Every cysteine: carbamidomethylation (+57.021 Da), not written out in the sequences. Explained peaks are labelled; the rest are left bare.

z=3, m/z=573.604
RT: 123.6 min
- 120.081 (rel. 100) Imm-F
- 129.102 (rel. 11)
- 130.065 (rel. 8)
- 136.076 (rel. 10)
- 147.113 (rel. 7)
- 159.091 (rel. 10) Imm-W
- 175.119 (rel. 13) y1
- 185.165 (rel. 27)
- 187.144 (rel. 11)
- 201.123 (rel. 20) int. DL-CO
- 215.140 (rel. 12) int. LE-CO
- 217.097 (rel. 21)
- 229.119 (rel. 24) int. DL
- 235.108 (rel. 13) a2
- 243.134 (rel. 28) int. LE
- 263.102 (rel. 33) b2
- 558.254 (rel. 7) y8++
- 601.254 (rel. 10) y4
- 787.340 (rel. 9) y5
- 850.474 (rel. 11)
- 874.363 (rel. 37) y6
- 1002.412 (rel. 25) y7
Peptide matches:
1) FDLEVLQSWCHER [very high, 99%]
Mods: only the fixed ones | Calculated monoisotopic mass: 1717.7882 Da | Explained intensity: 76% | Backbone bonds with an ion: 7 of 12 | From protein: Probable mitochondrial import inner membrane translocase subunit tin-44 (tin-44, O02161) | Position in protein: 306-318 | Neutral mass: 1717.790 Da

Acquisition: Sample source (organism): Caenorhabditis elegans. Recorded for this sample: material: whole animals, neuronal proteins labelled by TurboID; genotype: pkc-1(nj3) loss of function; pan-neuronal TurboID; time: young adult; extract: streptavidin-enriched proteins, total peptides. Proteins were proteolysed with trypsin. Recorded with HCD fragmentation (instrument: Q Exactive HF).